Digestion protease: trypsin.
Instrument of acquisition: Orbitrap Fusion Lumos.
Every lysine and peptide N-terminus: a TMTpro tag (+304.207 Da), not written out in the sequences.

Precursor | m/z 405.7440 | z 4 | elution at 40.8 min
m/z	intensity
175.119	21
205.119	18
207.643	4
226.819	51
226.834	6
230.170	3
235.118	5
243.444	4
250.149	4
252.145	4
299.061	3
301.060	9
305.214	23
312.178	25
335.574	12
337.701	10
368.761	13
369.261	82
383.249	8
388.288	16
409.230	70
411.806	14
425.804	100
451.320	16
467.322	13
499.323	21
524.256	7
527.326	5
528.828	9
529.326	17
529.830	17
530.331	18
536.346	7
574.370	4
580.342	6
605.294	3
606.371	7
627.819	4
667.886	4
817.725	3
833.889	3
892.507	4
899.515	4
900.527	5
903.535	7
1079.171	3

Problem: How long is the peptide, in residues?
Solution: 8 residues in total.

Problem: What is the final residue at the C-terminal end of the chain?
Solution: It is arginine (R).

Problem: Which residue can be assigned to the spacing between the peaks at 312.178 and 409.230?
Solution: Measured gap 97.052 versus residue mass 97.053: a match to proline (P).

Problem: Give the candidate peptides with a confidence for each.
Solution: KLM[Oxidation]VDPHR
Posterior probability: 0.99
Lower-ranked matches: none close

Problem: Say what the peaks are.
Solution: y1 (175.119); y3²⁺ (205.119); int(PH) (235.118); whole tag (305.214); y2 (312.178); b1²⁺ (369.261); y3 (409.230); b2²⁺ (425.804); b3²⁺ (499.323); y4 (524.256); b5²⁺ (606.371)

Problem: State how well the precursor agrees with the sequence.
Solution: Calculated m/z: 405.7441; error: -0.3 ppm.

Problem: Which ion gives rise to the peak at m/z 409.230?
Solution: The peak at m/z 409.230 is y3: the last 3 residues (PHR), charge 1+.